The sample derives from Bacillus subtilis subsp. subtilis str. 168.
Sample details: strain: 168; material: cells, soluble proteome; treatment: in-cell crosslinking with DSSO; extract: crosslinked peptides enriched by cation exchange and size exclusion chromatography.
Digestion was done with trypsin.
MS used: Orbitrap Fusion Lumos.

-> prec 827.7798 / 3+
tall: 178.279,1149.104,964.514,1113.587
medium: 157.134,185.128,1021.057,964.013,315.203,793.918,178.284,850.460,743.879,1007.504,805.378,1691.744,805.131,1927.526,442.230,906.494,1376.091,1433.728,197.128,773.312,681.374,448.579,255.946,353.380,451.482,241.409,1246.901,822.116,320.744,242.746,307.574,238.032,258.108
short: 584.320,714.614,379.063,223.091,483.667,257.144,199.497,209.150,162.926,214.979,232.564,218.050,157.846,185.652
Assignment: LAAGEIDILVGTHALIQDEVEFK
ID confidence: highly likely
Mods: none | Calculated monoisotopic mass: 2480.3163 Da | Error: +0.5 ppm | Share of listed intensity explained: 41% | Protein: ATP-dependent DNA helicase RecG (recG, O34942) | Organism: Bacillus subtilis | Precursor neutral mass: 2480.318 Da
Identified fragments:
ion	m/z
y8	1007.504
y13²⁺	743.879
y16²⁺	906.494
y17²⁺	964.013
y20²⁺	1113.587
y21²⁺	1149.104
b2	185.128
b5	442.230
b14²⁺	681.374
b20-H2O²⁺	1021.057
a2	157.134
internal-AGE	258.108
y17²⁺ 13C	964.514